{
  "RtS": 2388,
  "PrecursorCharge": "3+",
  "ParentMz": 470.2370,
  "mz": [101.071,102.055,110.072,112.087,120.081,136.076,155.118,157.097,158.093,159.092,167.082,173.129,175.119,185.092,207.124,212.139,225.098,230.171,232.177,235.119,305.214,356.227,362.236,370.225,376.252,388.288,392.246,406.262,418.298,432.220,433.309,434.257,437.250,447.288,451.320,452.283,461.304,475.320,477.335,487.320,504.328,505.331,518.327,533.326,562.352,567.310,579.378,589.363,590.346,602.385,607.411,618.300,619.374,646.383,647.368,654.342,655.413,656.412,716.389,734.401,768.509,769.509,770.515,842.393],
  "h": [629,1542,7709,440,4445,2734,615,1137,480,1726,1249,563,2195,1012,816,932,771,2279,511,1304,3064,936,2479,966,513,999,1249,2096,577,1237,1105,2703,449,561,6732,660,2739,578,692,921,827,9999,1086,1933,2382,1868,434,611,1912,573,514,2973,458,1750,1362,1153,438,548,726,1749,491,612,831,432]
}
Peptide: (tmtpro)-FDSHWQER
Certainty: very strong
Modifications: a TMTpro tag on the N-terminus
Chemical formula: C57[13C]7H90N16[15N]2O18
Calculated monoisotopic mass: 1407.6856 Da
Share of listed intensity explained: 31%
Cleavages seen: 6 of 7
Neutral mass: 1407.689 Da
Residues the ladder does not order: Q6-E7
Interpreted peaks: 110.072 [imm H], 120.081 [imm F], 305.214 [cleaved tag], 618.300 [y(4)], 175.119 [y(1)], 567.310 [b(2)], 159.092 [imm W], 102.055 [imm E], 432.220 [y(3)], 654.342 [b(3)], 452.283 [b(1)], 101.071 [imm Q], 158.093 [y(1)-NH3], 112.087 [imm R-NH3], 842.393 [y(6)]

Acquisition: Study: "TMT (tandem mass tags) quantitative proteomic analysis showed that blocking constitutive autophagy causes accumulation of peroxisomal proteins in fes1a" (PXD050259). Derived from Arabidopsis thaliana. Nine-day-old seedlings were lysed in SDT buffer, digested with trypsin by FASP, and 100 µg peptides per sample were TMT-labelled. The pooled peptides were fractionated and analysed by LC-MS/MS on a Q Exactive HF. The sample: material: seedlings; medium: MS solid medium. Proteolysis was carried out with trypsin. MS instrument: Q Exactive HF | fragmentation: HCD.